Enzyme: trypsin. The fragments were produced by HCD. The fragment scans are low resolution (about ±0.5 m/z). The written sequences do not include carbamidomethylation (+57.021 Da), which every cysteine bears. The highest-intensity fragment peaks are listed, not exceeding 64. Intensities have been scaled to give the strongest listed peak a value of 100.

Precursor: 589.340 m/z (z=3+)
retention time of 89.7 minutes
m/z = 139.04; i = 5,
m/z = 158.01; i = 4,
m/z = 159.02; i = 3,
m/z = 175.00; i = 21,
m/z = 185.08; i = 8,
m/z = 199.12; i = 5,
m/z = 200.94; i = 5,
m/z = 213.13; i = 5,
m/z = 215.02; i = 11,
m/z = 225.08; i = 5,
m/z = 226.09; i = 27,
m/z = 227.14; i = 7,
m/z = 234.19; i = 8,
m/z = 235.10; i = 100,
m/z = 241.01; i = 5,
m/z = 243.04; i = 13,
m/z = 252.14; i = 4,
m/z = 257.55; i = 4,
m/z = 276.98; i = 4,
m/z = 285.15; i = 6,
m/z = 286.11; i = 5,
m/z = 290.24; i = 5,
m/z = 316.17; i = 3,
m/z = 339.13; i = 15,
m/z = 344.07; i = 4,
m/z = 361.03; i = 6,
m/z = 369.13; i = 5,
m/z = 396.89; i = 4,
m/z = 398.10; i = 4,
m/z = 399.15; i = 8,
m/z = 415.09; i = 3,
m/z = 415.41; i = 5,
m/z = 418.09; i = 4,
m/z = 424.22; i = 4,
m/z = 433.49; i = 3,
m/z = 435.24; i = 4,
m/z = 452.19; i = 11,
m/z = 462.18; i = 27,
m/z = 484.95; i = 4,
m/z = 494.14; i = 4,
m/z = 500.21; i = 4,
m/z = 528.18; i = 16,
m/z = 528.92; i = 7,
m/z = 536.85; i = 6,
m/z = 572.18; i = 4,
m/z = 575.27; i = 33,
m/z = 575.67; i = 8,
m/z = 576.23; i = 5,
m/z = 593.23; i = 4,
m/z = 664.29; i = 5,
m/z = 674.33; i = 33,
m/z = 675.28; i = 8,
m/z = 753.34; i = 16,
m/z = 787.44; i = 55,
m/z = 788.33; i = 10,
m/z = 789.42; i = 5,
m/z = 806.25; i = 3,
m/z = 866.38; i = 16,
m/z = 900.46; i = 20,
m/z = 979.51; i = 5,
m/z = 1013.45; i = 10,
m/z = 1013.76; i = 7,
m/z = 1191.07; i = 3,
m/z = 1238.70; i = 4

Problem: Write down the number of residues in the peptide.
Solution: Residue count: 16.

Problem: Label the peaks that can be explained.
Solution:
mz,ion
175.00,y1
290.24,y2
361.03,y3
462.18,y4
575.27,y5
674.33,y6
787.44,y7
900.46,y8
1013.45,y9
1238.70,y11
243.04,b2
528.18,b5
753.34,b7
866.38,b8
979.51,b9
158.01,y1-NH3
225.08,b2-H2O
226.09,b2-NH3
500.21,a5
215.02,a2 or b4²⁺
675.28,y6 13C
788.33,y7 13C

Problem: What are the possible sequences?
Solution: IEEGVPQLLIVLTADR
Chance of being right: 99%

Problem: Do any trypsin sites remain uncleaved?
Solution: No, none.

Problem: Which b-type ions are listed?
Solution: b2, b5, b7, b8 and b9.

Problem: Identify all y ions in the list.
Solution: y1, y2, y3, y4, y5, y6, y7, y8, y9 and y11.

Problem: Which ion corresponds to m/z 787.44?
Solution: At m/z 787.44 the ion is y7, which denotes the last 7 residues (IVLTADR), charge 1+.